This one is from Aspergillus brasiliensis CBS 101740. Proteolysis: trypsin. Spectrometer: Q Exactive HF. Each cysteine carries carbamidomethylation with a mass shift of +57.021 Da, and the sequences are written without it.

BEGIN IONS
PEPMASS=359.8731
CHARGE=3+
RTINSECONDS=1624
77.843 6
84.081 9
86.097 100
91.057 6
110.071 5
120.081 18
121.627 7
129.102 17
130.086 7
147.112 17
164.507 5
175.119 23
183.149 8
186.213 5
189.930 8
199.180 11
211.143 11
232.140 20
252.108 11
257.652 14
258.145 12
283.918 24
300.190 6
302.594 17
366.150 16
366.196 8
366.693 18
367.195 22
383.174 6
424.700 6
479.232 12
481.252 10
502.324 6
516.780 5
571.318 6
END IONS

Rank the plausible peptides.
- NHGGIPLIEK (99%)

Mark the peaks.
mz,ion
84.081,imm(K-NH3)
86.097,imm(L/I)
110.071,imm(H)
129.102,y1-H2O
130.086,y1-NH3
147.112,y1
252.108,b2
258.145,y2-H2O
300.190,y5^2
366.150,b4
479.232,b5
502.324,y4

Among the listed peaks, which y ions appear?
y1, y4 and y5.

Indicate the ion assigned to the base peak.
Assignment for m/z 86.097: imm(L/I), i.e. the immonium ion of leucine or isoleucine.

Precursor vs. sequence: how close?
Calculated m/z: 359.8732; error: -0.3 ppm.